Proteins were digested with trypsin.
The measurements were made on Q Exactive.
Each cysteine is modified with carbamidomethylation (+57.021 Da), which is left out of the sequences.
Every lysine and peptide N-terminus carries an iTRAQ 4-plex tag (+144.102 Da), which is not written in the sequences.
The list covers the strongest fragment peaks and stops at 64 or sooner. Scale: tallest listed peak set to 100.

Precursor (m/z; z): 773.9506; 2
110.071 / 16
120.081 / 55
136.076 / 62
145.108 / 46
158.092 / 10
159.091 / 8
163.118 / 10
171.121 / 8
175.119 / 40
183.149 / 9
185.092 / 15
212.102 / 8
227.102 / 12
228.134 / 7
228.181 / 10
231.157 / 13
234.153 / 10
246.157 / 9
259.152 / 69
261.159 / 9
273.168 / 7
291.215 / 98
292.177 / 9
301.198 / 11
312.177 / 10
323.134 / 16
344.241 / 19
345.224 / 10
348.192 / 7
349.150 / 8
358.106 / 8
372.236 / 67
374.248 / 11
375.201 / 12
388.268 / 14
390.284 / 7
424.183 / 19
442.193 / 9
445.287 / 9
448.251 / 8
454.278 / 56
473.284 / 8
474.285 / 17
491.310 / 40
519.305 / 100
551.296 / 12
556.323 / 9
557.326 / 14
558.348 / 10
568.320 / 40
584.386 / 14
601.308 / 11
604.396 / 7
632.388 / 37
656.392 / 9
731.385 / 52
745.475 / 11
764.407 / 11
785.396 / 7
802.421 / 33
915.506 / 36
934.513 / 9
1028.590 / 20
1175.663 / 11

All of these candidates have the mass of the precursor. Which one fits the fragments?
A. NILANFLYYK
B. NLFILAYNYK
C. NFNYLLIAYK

B, sequence NLFILAYNYK. b and y ions that find a matching peak: 5 for A, 13 for B and 3 for C.

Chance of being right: 99%
Interpreted peaks: F immonium = 120.081 | Y immonium = 136.076 | tag ion = 145.108 | a1 = 231.157 | b1 = 259.152 | internal-LF = 261.159 | y1 = 291.215 | a2 = 344.241 | internal-LAY = 348.192 | internal-AYN = 349.150 | b2 = 372.236 | y2 = 454.278 | a3 = 491.310 | b3 = 519.305 | y3-NH3 = 551.296 | y3 = 568.320 | a4 = 604.396 | b4 = 632.388 | y4 = 731.385 | b5 = 745.475 | y5-NH3 = 785.396 | y5 = 802.421 | y6 = 915.506 | y7 = 1028.590 | y8 = 1175.663